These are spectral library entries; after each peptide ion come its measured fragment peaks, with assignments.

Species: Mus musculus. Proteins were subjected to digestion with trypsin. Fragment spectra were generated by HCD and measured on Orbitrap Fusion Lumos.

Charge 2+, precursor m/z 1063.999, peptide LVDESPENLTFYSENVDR
- 135.539 (I=11)
- 136.075 (I=16) = Imm-Y
- 147.114 (I=14)
- 152.010 (I=14)
- 153.138 (I=11)
- 155.111 (I=11)
- 159.092 (I=18)
- 175.120 (I=43) = y(1)
- 180.177 (I=13)
- 185.166 (I=61) = a(2)
- 186.911 (I=15)
- 207.142 (I=13)
- 213.158 (I=20) = b(2)
- 217.082 (I=16) = int(ES)
- 227.103 (I=19) = int(PE)
- 228.135 (I=21) = int(NL)
- 230.114 (I=20)
- 237.919 (I=14)
- 245.078 (I=28) = int(DE)
- 296.124 (I=17)
- 310.176 (I=24) = b(3)-H2O
- 314.100 (I=25) = int(DES-H2O)
- 328.187 (I=17) = b(3)
- 332.112 (I=31) = int(DES)
- 341.147 (I=32) = int(PEN)
- 486.232 (I=17) = y(4)-NH3
- 503.259 (I=24) = y(4)
- 562.893 (I=15)
- 719.336 (I=47) = y(6)
- 882.404 (I=38) = y(7)
- 1029.468 (I=50) = y(8)
- 1130.526 (I=80) = y(9)
- 1243.597 (I=23) = y(10)
- 1357.641 (I=20) = y(11)
- 1358.653 (I=30) = y(11) M+1
- 1487.665 (I=18)
- 1567.719 (I=21)
- 1583.749 (I=100) = y(13)
- 1670.773 (I=20) = y(14)
Estimated confidence: almost certain